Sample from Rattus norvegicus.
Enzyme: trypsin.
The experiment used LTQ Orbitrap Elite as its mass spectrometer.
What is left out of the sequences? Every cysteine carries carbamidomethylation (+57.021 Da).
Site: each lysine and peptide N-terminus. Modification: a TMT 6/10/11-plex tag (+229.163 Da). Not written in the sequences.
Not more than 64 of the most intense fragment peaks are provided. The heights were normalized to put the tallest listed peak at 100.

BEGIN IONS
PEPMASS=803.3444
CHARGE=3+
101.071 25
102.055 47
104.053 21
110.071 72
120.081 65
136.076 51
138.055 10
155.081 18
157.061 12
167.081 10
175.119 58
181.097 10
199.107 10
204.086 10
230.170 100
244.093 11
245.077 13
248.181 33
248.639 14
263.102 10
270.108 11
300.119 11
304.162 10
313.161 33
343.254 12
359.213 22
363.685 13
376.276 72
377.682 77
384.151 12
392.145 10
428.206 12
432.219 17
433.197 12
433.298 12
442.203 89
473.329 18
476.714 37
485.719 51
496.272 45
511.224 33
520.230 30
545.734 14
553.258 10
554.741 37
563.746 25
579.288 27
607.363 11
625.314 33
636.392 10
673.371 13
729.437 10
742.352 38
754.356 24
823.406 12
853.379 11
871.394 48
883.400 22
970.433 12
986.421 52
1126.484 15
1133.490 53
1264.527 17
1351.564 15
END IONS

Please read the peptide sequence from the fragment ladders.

In neutral form, the 3+ precursor at m/z 803.3444 has a mass of 2407.011 Da.

y-ion series, C-terminus onward, starting at 19.018 (water plus a proton):
y1 175.119: +156.101 = R
y2 304.162: +129.043 = E
y3 432.219: +128.057 = Q
y4 579.288: +147.069 = F
y5 742.352: +163.064 = Y
y6 871.394: +129.042 = E
y7 986.421: +115.027 = D
y8 1133.490: +147.069 = F
y9 1264.527: +131.037 = M
y10 1351.564: +87.037 = S
MH+ exceeds the last y ion by 1056.45, corresponding to a stretch of undetermined residues

b ions in order from the N-terminus, measured from a proton (1.007):
b1 359.213: +358.206 = E with the terminal +229.16
b2 496.272: +137.059 = H
b3 625.314: +129.042 = E
b4 754.356: +129.042 = E
b5 883.400: +129.044 = E
b6 970.433: +87.033 = S

The complement of y 1351.564 lies 87.03 from b 970.433: S

EHEEESSSMFDEYFQER matches; calculated mass 2407.011 Da.

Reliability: near certain
Annotation:
230.170: whole tag
442.203: b5++
377.682: b4++
110.071: imm H
120.081: imm F
175.119: y1+
1133.490: y8+
986.421: y7+
485.719: b6++
136.076: imm Y
871.394: y6+
102.055: imm E
496.272: b2+
742.352: y5+
476.714: b6-H2O++
313.161: b3++
625.314: b3+
520.230: b7-H2O++
579.288: y4+
563.746: b8-H2O++
101.071: imm Q
754.356: b4+
359.213: b1+
883.400: b5+
104.053: imm M
1264.527: y9+
432.219: y3+
1126.484: b8-H2O+
1351.564: y10+
248.639: b2++
245.077: int. DE
433.197: b5-H2O++
970.433: b6+
853.379: y6-H2O+
304.162: y2+
263.102: int. FD
392.145: int. FDE